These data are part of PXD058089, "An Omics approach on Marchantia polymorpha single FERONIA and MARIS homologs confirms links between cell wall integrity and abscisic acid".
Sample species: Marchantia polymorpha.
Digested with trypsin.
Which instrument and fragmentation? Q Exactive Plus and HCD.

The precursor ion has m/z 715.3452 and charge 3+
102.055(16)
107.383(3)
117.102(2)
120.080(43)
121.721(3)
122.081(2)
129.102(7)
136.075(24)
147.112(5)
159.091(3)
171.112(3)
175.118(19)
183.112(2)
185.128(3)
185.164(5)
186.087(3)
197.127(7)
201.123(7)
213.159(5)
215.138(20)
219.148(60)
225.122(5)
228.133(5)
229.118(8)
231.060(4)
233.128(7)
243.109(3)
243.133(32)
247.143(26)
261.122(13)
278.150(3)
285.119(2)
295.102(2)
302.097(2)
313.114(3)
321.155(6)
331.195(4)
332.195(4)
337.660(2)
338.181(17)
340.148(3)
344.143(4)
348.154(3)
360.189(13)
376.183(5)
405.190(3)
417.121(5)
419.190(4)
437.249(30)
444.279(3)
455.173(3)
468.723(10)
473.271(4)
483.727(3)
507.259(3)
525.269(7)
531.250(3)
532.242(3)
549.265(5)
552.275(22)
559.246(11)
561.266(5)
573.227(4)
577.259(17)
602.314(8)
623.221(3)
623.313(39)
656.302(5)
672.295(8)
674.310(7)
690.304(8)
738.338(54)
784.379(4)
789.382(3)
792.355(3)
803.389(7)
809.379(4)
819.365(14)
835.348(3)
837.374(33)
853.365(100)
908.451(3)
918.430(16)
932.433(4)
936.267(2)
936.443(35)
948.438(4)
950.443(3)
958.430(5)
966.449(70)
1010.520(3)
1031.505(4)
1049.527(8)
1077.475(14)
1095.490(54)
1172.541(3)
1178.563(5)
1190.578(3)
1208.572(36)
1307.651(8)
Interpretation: FVEGGSPYVLELDDADVYR
Chance of being right: 99%
Lower-ranked matches: none close
Chemical formula: C97H142N22O33 | Backbone bonds with an ion: 15 of 18 | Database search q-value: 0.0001 | From protein: AB hydrolase-1 domain-containing protein (AXG93_2818s1040, A0A176VXD8) | Protein's organism: Marchantia polymorpha | Neutral mass: 2143.014 Da | Residues whose order the peaks leave open: F1-V2, G4-S6
Peak identities:
- y7, 853.365
- y8, 966.449
- a2, 219.148
- y9, 1095.490
- y6, 738.338
- F immonium, 120.080
- y5, 623.313
- y10, 1208.572
- b9, 936.443
- b8, 837.374
- LE internal, 243.133
- y3, 437.249
- b2, 247.143
- Y immonium, 136.075
- y4, 552.275
- LE-28 internal, 215.138
- y1, 175.118
- b6, 577.259
- y2, 338.181
- E immonium, 102.055
- b9-18, 918.430
- b8-18, 819.365
- y9-18, 1077.475
- PY internal, 261.122
- PYV internal, 360.189
- b6-18, 559.246
- b10, 1049.527
- VE internal, 229.118
- PYVLE internal, 602.314
- y11, 1307.651
- b7, 674.310
- PY-28 internal, 233.128
- VE-28 internal, 201.123
- y2-17, 321.155
- a6, 549.265
- VL-28 internal, 185.164
- VL internal, 213.159
- b11, 1178.563
- b3, 376.183
- b7-18, 656.302
- DDAD internal, 417.121
- LE-18 internal, 225.122
- PYVL internal, 473.271
- DD internal, 231.060
- a8, 809.379
- y8-18, 948.438
- y13^2+, 784.379
- LDD internal, 344.143
- y8^2+, 483.727
- y7-18, 835.348
- SPY internal, 348.154
- a9, 908.451
- DDA internal, 302.097